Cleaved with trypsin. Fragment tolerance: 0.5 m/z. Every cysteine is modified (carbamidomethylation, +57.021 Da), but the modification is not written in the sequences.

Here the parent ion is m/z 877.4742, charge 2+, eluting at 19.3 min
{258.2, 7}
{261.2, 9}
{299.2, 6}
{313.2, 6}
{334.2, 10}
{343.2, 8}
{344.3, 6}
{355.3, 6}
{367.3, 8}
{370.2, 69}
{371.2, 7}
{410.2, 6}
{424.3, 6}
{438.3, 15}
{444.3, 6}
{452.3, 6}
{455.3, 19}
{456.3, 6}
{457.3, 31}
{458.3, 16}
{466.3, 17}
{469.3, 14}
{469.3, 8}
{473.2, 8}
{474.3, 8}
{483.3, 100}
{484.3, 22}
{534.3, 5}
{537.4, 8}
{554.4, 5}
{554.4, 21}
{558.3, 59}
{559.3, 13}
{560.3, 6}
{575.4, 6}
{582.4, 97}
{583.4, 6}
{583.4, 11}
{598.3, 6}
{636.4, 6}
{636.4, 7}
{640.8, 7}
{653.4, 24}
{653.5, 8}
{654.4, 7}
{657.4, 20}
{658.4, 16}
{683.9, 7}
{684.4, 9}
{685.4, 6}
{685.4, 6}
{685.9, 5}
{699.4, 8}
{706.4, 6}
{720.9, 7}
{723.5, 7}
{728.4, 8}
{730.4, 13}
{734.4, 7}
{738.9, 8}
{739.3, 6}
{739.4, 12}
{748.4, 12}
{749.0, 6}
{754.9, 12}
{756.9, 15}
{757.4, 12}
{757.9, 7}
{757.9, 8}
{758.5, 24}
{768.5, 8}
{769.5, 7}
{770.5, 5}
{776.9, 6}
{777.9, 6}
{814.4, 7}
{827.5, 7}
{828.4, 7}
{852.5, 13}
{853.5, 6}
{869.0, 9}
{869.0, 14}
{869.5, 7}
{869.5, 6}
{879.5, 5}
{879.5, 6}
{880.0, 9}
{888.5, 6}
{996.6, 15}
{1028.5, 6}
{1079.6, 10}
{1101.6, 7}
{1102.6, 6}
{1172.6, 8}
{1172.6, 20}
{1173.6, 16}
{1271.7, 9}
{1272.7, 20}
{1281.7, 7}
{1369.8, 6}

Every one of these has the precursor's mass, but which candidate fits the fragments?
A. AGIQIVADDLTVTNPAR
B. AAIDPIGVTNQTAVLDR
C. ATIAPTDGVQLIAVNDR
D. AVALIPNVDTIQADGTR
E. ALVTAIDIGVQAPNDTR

A fits best. Count of matched b and y ions: 16 for A, 4 for B, 2 for C, 2 for D and 4 for E.

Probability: 99%
Assignments:
343.2,y3
370.2,b4
371.2,b4 M+1
455.3,a5
457.3,y4
466.3,b5-NH3
483.3,b5
484.3,b5 M+1
554.4,a6
558.3,y5
559.3,y5 M+1
582.4,b6
583.4,b6 M+1
653.4,b7
657.4,y6
756.9,y14(2+)
758.5,y7
768.5,b8
996.6,b10
1079.6,b11-H2O
1101.6,y10
1102.6,y10 M+1
1172.6,y11
1173.6,y11 M+1
1271.7,y12